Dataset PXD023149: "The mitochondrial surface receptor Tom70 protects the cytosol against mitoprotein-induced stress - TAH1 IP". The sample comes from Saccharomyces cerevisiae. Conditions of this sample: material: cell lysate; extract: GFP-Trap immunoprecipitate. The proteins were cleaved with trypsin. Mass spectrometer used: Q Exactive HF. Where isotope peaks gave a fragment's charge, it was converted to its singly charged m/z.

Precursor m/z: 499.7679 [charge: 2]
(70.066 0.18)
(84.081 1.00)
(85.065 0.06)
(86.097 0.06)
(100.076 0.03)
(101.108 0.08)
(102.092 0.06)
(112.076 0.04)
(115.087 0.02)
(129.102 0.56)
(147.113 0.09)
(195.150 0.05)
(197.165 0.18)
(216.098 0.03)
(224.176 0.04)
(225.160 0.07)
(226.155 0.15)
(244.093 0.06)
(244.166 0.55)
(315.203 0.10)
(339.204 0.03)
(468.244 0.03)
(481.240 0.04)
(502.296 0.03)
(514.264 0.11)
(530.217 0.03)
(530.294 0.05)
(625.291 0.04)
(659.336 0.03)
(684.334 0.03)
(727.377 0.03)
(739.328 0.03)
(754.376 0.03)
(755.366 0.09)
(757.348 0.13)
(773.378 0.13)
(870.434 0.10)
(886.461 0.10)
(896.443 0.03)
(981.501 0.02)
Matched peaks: 147.113 is y1, 244.166 is y2, 315.203 is y3, 684.334 is b6, 755.366 is b7, 129.102 is y1-H2O, 226.155 is y2-H2O, 754.376 is y7-NH3, 727.377 is a7, 70.066 is P immonium, 84.081 is K-NH3 immonium, 86.097 is L/I immonium, 101.108 is K immonium
What it could be:
* LNAQEQAPK 35%